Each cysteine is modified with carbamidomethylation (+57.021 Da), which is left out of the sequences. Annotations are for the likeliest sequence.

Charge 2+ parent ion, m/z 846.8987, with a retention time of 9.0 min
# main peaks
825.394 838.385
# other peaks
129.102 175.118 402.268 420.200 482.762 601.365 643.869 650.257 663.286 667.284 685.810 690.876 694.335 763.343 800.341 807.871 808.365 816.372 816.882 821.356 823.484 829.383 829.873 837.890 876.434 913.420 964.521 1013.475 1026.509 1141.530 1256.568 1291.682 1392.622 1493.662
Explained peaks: y(1) = 175.118, y(3) = 420.200, b(5)-NH3 = 650.257, y(5) = 663.286, b(5) = 667.284, b(11)-NH3++ = 685.810, b(11)++ = 694.335, b(6)-NH3 = 763.343, y(6) = 800.341, p-H2O++ = 837.890, p-NH3++ = 838.385, b(7)-NH3 = 876.434, y(7) = 913.420, b(8)-NH3 = 1013.475, y(8) = 1026.509, y(9) = 1141.530, b(10)-NH3 = 1256.568, y(11) = 1392.622, y(12) = 1493.662
Top hit: (carb)-RTHNDIIHNENMR 99%
Mods: carbamylation on the N-terminus
Calculated mass: 1691.7910 Da
Explained intensity: 64%
From protein: Ezrin (EZR, P15311)
Protein positions: 547-559
Order taken from the database: H3-N4, N9-E10

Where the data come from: Origin (species): Homo sapiens. Sample conditions: run type: fraction series; strain: HEK293; material: cells; dose: 1 mg peptide; fraction: 04. Peptides were generated by digestion with trypsin. For these spectra the fragmentation method was HCD.